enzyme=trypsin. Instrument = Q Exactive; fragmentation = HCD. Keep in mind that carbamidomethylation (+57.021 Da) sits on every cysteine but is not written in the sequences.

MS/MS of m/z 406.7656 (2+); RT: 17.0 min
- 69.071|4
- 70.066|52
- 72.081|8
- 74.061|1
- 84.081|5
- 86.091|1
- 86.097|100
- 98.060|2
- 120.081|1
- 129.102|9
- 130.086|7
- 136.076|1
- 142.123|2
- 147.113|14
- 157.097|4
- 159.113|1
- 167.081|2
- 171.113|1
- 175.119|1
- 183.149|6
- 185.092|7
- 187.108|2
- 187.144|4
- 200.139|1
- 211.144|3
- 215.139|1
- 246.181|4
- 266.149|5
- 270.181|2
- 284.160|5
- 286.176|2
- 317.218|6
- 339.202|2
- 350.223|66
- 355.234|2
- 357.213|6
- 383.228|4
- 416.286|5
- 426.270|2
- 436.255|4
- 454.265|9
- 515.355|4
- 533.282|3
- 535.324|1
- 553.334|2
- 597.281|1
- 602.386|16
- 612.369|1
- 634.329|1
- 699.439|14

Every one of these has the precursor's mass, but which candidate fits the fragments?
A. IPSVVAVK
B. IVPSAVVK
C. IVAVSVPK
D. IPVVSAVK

The answer is A. Series b and y, matched ions: 9 for A, 5 for B, 3 for C and 7 for D.

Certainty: 0.99
Annotated peaks:
| m/z | ion |
|---|---|
| 86.097 | imm L/I |
| 350.223 | y7 2+ |
| 70.066 | imm P |
| 602.386 | y6 |
| 147.113 | y1 |
| 699.439 | y7 |
| 129.102 | y1-H2O |
| 454.265 | PSVVA internal |
| 72.081 | imm V |
| 185.092 | PS internal |
| 130.086 | y1-NH3 |
| 317.218 | y3 |
| 183.149 | a2 |
| 357.213 | SVVA internal |
| 284.160 | PSV internal |
| 84.081 | imm K-NH3 |
| 266.149 | PSV-H2O internal |
| 416.286 | y4 |
| 515.355 | y5 |
| 246.181 | y2 |
| 157.097 | PS-CO internal |
| 383.228 | PSVV internal |
| 211.144 | b2 |
| 286.176 | SVV internal |
| 270.181 | a3 |
| 553.334 | PSVVAV internal |
| 167.081 | PS-H2O internal |
| 187.108 | SV internal |
| 171.113 | VA internal |
| 159.113 | SV-CO internal |